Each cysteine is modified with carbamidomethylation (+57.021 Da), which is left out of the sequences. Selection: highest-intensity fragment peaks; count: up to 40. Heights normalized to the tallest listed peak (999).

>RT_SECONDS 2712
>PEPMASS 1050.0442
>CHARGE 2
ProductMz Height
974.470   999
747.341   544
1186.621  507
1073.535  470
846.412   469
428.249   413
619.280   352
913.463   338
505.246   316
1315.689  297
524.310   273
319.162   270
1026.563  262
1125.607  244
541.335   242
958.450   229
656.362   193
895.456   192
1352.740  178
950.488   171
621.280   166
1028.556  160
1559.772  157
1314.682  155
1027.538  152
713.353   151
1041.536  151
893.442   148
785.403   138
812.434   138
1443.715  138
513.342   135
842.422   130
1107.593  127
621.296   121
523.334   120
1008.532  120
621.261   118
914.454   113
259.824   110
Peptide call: SIINLDEGALVQVQNWDGK, very high
Mods: none | Calculated monoisotopic mass: 2098.0695 Da | Backbone bonds with an ion: 14 of 18 | Stretches of unproven order: S1-I3, D17-K19
Ion assignments: 319.16 (y3), 505.25 (y4), 619.28 (y5), 747.34 (y6), 846.41 (y7), 974.47 (y8), 1073.54 (y9), 1186.62 (y10), 1314.68 (y12), 1443.72 (y13), 893.44 (y16^2), 428.25 (b4), 541.34 (b5), 656.36 (b6), 785.40 (b7), 842.42 (b8), 913.46 (b9), 1125.61 (b11), 1352.74 (b13), 713.35 (y13-18^2), 524.31 (b5-17), 895.46 (b9-18), 1008.53 (b10-18), 1107.59 (b11-18), 513.34 (a5), 1041.54 (parent-17^2)

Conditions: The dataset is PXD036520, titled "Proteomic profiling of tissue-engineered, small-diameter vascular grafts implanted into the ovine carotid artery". The sample was sourced from Ovis aries. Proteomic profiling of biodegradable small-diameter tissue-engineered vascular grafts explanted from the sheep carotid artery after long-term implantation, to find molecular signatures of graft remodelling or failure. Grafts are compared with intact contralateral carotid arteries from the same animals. The digest was prepared with trypsin. Measurements were performed with timsTOF Pro as the instrument.